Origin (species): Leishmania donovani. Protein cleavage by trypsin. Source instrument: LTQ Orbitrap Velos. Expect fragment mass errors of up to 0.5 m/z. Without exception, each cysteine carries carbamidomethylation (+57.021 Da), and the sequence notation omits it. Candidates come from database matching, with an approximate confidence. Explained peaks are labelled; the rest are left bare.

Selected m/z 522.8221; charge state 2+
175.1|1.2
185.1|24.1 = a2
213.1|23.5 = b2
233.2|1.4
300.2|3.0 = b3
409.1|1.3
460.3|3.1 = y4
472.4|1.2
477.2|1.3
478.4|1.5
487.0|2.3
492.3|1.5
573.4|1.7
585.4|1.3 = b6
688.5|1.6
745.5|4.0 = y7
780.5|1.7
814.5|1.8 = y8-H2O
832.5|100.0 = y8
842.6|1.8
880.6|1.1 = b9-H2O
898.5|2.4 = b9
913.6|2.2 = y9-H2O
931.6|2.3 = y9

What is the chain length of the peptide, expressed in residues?
The peptide has 10 residues.

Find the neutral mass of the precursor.
It is 1043.630 Da, since (m/z − 1.00728) × 2 gives that value.

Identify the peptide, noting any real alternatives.
IVSGDLTLVK 0.99

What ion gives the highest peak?
The peak at m/z 832.5 is y8: the last 8 residues (SGDLTLVK), charge 1+.